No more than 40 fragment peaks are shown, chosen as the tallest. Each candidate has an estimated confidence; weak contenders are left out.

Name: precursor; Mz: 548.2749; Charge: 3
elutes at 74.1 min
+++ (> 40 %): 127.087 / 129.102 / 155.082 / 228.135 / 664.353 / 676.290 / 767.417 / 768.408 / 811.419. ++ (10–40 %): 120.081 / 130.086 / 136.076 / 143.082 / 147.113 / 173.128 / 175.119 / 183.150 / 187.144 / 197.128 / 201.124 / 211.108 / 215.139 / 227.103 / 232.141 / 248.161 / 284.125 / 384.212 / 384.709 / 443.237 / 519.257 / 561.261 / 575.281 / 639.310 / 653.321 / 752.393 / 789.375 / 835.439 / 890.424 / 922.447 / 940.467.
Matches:
* TTHGELITLDEEQR picked at isotope +1: 90%
Mods: none; Chemical formula: C68H112N20O27; Intensity explained: 17%; Measured neutral mass: 1641.803 Da (M+1 peak); Residues whose order the peaks leave open: T1-L6, E11-Q13
Fragment matches:
175.119  y1
561.261  y4
639.310  b6
676.290  y5
752.393  b7
789.375  y6
835.439  b8-H2O
890.424  y7
Apparently also in the isolation window: GPEFSTDLTK [z=2] - y1 147.113, b2 155.082, y2 248.161, b3 284.125, y6 664.353, y7 811.419, y8 940.467

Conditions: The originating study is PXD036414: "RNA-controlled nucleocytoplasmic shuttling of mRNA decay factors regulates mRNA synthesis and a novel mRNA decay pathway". The sample was sourced from Saccharomyces cerevisiae. Sample details: treatment: anti-FLAG pull-down (bait Xrn1-FLAG); extract: SDS-PAGE in-gel tryptic digest. Peptides were generated by digestion with trypsin. Mass spectrometer: Q Exactive. Fragmentation method: HCD.